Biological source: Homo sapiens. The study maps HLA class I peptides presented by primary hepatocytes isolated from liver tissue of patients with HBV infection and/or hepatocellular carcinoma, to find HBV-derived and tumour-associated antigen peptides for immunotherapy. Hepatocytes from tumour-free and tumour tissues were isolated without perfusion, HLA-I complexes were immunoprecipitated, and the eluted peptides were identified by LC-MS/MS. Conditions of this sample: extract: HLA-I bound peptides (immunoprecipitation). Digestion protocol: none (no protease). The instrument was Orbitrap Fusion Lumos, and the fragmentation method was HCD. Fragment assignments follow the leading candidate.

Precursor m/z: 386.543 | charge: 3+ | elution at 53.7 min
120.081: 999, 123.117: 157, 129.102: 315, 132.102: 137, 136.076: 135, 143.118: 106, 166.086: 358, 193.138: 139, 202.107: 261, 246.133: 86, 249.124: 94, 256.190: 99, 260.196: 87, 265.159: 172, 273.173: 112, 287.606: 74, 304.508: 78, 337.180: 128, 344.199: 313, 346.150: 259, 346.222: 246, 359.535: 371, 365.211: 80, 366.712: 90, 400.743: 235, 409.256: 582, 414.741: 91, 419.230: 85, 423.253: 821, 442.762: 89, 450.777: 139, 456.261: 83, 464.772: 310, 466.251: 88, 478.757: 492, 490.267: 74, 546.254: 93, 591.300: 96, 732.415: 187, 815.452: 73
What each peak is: 166.086 is y1 | 732.415 is b6 | 366.712 is b6 2+ | 423.253 is b7 2+ | 249.124 is y2-CH4SO | 419.230 is y4-CH4SO | 414.741 is b7-NH3 2+ | 365.211 is precursor-CH4SO 3+ | 120.081 is imm F
Putative peptide: KRKDFGIM(+15.99)F (fairly high)
PTMs: oxidation on M8
Formula: C53H84N14O13S
Calculated mass: 1156.6063 Da
Share of listed intensity explained: 33%
Bond coverage: 3 of 8
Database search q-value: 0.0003
Order not shown by the fragments: K1-G6